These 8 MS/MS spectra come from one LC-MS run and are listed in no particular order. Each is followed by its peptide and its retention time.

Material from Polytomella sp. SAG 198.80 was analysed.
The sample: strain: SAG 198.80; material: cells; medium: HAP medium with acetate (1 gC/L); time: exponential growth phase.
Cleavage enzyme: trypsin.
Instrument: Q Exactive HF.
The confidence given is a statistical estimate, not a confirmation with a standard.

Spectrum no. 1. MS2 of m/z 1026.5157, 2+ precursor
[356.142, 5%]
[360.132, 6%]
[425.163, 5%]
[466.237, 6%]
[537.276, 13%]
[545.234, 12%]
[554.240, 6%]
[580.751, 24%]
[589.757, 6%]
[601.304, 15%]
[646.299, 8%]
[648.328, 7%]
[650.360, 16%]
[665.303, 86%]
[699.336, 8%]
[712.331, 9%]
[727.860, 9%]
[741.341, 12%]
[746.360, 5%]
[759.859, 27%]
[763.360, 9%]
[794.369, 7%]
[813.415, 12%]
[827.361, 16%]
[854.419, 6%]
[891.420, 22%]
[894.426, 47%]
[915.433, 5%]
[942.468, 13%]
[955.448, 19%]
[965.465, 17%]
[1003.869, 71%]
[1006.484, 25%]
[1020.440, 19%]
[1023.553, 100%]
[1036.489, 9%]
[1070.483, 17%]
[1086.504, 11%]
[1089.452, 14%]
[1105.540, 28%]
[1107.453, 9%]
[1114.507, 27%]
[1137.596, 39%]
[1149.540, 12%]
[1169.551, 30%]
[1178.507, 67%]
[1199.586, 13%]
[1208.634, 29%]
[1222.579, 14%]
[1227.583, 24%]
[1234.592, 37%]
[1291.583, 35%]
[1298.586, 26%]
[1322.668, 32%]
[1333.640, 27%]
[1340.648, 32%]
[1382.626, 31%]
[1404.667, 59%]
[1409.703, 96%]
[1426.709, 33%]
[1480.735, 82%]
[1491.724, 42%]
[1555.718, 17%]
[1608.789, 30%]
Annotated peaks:
* 1023.55 = y8
* 1409.70 = y12
* 1480.74 = y13
* 1137.60 = y9
* 1322.67 = y11
* 1608.79 = y14
* 1208.63 = y10
* 650.36 = y5
* 827.36 = b8-NH3
* 1222.58 = b12-NH3
* 537.28 = y4
* 813.42 = y6
* 712.33 = b7-H2O
* 466.24 = y3
* 360.13 = int C(cam)AQ
* 915.43 = b9
Best match: LVC(cam)AQASNANPLYLAYQR - firm
Recorded at 35.3 min

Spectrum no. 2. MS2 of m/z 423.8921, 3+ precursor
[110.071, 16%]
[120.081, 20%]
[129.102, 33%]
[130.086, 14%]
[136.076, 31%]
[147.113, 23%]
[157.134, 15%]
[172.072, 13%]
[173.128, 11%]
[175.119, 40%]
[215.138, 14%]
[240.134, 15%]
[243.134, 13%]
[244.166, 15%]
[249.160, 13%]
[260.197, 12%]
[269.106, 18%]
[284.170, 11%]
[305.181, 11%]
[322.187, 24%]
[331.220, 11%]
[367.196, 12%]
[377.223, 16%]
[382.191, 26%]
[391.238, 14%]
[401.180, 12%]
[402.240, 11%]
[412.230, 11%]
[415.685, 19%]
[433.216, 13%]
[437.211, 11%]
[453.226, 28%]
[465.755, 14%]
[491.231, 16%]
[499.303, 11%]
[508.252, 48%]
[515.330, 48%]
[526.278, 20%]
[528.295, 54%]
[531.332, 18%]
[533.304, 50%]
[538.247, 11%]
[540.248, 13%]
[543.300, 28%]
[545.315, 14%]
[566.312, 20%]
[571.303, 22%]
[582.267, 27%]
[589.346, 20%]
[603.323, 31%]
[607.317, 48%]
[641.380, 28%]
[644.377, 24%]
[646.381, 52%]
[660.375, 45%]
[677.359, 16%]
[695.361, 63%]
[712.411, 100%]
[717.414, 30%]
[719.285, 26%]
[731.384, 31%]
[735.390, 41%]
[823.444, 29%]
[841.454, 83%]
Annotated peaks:
* 712.41 = y6
* 841.45 = y7
* 528.30 = y4
* 129.10 = y1-H2O
* 823.44 = y7-H2O
* 453.23 = int AIHM
* 641.38 = y5
* 382.19 = int IHM
* 322.19 = int AIH
* 147.11 = y1
* 526.28 = y9-NH3²⁺
* 110.07 = imm. H
* 130.09 = y1-NH3
* 391.24 = y3
* 260.20 = y2
* 412.23 = y7-H2O²⁺
Best match: GSGNLEAIHMIK - firm
Recorded at 19.5 min

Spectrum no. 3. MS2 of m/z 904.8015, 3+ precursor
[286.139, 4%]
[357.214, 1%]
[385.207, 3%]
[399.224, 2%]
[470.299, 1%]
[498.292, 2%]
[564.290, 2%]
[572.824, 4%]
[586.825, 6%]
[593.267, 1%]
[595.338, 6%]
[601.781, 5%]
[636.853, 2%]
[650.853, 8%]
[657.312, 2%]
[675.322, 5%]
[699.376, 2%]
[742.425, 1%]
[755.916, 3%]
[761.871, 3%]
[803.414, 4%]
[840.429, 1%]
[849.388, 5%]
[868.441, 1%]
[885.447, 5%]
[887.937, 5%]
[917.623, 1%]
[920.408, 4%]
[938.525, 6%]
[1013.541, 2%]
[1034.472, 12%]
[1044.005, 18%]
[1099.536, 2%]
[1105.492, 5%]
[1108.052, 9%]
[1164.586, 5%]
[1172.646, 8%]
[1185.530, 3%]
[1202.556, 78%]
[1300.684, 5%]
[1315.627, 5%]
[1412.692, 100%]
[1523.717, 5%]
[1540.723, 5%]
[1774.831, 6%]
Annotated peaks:
* 1412.69 = y13
* 1202.56 = y11
* 1044.01 = y19²⁺
* 1034.47 = y9
* 1108.05 = y20²⁺
* 1172.65 = b11
* 650.85 = b12²⁺
* 1774.83 = y16
* 938.53 = b9
* 586.83 = b11²⁺
* 1300.68 = b12
* 849.39 = y7
* 1315.63 = y12
* 675.32 = int PNTPHQ
* 601.78 = y11²⁺
* 1540.72 = y14
* 887.94 = y16²⁺
* 1523.72 = y14-NH3
* 1164.59 = y21²⁺
* 1105.49 = y10
* 286.14 = b3
* 920.41 = y8
* 1185.53 = y11-NH3
* 761.87 = y14-H2O²⁺
* 755.92 = b14²⁺
* 385.21 = b4
* 1099.54 = y20-NH3²⁺
* 498.29 = b5
* 399.22 = int GEVL
* 699.38 = b13²⁺
* 357.21 = a4
* 593.27 = y11-NH3²⁺
* 470.30 = a5
Best match: VGEVLKPNTPHQPLPANAGQEC(cam)LSR - firm
Recorded at 16.6 min

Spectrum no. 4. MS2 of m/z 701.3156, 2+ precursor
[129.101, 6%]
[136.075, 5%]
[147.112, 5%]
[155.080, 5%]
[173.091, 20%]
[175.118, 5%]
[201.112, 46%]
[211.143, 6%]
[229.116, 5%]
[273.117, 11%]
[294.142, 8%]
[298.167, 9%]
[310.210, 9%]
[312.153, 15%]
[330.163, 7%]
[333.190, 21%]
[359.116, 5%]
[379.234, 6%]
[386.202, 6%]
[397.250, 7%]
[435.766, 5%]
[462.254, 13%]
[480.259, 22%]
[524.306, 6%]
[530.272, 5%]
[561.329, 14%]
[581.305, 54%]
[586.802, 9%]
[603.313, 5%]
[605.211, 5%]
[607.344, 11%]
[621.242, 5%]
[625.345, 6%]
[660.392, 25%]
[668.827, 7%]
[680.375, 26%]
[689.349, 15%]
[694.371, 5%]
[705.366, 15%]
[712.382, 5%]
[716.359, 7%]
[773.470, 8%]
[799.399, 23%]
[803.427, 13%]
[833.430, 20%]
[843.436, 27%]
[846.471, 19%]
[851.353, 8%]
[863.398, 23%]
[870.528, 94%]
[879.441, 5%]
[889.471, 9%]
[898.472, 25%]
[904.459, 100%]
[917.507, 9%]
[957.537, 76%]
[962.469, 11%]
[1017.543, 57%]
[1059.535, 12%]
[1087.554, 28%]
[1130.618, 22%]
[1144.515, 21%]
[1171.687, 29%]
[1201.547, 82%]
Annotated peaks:
* 1201.55 = y10
* 581.31 = y4
* 843.44 = y6
* 680.38 = y5
* 480.26 = y3
* 1144.52 = y9
* 333.19 = y2
* 173.09 = a2
* 129.10 = y1-H2O
* 136.08 = imm. Y
* 147.11 = y1
* 359.12 = int GGED
Best match: AEGGEDYVTFWK - firm
Recorded at 36.3 min

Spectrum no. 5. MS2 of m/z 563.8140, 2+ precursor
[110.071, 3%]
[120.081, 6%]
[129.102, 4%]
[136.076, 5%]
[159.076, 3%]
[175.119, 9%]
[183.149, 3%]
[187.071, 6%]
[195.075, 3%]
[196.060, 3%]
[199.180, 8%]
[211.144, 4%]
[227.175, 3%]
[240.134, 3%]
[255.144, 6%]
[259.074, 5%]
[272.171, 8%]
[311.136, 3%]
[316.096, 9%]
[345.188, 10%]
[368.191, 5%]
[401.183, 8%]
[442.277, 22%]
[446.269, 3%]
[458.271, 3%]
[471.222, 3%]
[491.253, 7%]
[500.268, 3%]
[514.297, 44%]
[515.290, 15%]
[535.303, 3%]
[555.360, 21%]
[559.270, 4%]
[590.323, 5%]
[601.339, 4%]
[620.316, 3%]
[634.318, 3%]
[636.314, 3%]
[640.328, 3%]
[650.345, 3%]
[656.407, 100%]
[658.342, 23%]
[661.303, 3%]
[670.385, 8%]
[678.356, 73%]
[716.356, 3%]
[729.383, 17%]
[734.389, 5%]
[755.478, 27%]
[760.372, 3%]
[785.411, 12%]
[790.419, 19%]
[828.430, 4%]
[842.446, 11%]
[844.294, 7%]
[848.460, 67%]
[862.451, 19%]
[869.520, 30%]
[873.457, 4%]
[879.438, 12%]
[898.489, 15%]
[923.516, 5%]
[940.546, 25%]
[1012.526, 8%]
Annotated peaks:
* 656.41 = y6
* 869.52 = y8
* 755.48 = y7
* 442.28 = y4
* 555.36 = y5
* 175.12 = y1
* 272.17 = y2
* 255.14 = y2-NH3
* 187.07 = b2
* 471.22 = b5
* 159.08 = a2
* 535.30 = y10²⁺
Best match: GEANVTLGIPR - firm
Recorded at 23.1 min

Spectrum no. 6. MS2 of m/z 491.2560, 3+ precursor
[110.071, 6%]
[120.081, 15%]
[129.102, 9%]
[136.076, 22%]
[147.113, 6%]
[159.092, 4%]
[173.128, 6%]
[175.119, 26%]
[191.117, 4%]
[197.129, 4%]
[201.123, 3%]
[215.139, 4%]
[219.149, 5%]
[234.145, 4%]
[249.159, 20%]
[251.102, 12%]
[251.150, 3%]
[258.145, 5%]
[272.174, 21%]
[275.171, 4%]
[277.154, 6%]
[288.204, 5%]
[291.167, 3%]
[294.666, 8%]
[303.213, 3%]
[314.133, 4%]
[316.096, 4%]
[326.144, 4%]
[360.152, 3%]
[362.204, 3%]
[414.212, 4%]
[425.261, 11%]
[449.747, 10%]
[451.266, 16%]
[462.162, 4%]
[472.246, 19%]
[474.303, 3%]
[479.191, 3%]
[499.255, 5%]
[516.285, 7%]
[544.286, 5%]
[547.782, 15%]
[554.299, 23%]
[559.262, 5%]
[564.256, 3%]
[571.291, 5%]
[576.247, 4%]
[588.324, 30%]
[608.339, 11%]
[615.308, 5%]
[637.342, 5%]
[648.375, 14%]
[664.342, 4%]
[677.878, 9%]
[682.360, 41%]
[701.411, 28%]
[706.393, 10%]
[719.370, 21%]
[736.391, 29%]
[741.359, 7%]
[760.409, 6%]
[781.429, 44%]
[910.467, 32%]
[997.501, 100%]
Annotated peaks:
* 997.50 = y8
* 781.43 = y6
* 682.36 = y5
* 910.47 = y7
* 175.12 = y1
* 554.30 = y4
* 136.08 = imm. Y
* 249.16 = a2
* 547.78 = y9²⁺
* 425.26 = y3
* 110.07 = imm. H
* 277.15 = b2
* 499.26 = y8²⁺
* 288.20 = y2
* 664.34 = y5-H2O
* 314.13 = int PSE
* 215.14 = int LT
* 197.13 = int LT-H2O
* 251.15 = int HL
Best match: YLTPSEVQEHLR - firm
Recorded at 21.7 min

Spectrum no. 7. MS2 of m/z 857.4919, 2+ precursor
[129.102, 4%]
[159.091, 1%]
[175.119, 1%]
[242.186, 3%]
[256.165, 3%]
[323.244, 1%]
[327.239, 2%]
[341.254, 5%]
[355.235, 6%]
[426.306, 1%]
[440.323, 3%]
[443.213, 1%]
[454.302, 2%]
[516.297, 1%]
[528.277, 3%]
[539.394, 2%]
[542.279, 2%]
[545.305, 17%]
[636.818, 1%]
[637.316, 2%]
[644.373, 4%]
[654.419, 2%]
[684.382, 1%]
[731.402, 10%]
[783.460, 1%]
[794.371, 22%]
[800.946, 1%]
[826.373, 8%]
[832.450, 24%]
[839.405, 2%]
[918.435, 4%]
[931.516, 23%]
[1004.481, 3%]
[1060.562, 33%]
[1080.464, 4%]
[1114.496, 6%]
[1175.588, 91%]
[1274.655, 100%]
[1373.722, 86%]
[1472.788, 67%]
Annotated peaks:
* 1274.66 = y12
* 1175.59 = y11
* 1373.72 = y13
* 1472.79 = y14
* 1060.56 = y10
* 832.45 = y8
* 931.52 = y9
* 545.31 = y5
* 731.40 = y7
* 341.25 = b3
* 644.37 = y6
* 242.19 = b2
* 528.28 = y5-NH3
* 440.32 = b4
* 539.39 = b5
* 654.42 = b6
* 327.24 = int KVV
* 783.46 = b7
* 426.31 = int KVVV
* 323.24 = b3-H2O
* 800.95 = y15²⁺
* 443.21 = int VVDE
* 175.12 = y1
Best match: IKVVVDEVTSVPSVSR - firm
Recorded at 25.6 min

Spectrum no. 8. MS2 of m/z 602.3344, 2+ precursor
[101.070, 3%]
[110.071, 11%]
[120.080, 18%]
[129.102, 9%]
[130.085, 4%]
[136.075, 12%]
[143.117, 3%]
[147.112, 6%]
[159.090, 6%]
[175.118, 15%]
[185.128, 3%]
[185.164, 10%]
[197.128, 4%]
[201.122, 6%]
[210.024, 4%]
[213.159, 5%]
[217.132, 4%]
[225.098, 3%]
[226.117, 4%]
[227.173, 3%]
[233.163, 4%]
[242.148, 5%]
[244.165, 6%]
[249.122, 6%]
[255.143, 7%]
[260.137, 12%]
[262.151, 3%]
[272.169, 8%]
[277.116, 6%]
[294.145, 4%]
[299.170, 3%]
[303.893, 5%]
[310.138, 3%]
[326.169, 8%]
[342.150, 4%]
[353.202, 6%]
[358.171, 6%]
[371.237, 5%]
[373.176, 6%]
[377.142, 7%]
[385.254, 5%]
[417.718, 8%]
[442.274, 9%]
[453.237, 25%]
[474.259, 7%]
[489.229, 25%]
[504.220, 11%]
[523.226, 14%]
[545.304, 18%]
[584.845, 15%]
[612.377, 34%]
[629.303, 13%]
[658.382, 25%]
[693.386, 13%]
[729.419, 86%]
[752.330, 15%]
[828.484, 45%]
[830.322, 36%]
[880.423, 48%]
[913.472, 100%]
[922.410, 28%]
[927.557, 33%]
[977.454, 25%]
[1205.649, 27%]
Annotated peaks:
* 729.42 = y7
* 828.48 = y8
* 927.56 = y9
* 658.38 = y6
* 545.30 = y5
* 120.08 = imm. F
* 175.12 = y1
* 474.26 = y4
* 277.12 = b2
* 358.17 = b3-H2O
* 249.12 = a2
Best match: EFVVALAEAVR - firm
Recorded at 42.4 min